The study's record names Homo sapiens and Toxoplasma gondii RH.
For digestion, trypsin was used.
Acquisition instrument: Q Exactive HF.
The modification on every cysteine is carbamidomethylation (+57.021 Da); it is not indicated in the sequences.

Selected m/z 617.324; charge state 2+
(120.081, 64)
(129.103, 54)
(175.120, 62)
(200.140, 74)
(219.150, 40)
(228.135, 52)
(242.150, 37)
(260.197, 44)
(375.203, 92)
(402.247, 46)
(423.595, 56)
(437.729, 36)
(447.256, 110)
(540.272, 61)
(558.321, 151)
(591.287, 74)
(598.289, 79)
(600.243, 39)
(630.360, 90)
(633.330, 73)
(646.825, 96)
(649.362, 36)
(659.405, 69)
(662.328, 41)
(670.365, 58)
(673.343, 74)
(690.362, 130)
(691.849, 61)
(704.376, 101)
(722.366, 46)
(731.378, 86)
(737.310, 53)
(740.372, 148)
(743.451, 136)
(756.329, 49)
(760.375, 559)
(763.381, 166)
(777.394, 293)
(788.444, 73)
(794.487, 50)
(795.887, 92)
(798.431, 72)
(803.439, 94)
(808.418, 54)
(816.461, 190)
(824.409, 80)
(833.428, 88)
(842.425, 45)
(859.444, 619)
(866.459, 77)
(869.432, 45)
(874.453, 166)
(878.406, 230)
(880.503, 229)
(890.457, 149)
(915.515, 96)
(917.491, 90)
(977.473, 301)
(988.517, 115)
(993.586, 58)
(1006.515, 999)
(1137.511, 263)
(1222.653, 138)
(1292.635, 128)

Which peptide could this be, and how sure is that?
NLFVSDVFHR (99%)

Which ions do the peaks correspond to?
1006.515 is y8+ | 859.444 is y7+ | 760.375 is y6+ | 558.321 is y4+ | 375.203 is b3+ | 673.343 is y5+ | 200.140 is a2+ | 120.081 is F immonium | 175.120 is y1+ | 228.135 is b2+ | 842.425 is y7-NH3+
Probably co-isolated: LQEPCNDLHLLDLNR, 3+, precursor 617.32. Ions: 242.150 is b2+ | 402.247 is y3+ | 630.360 is y5+ | 880.503 is y7+ | 993.586 is y8+ | 1222.653 is y10+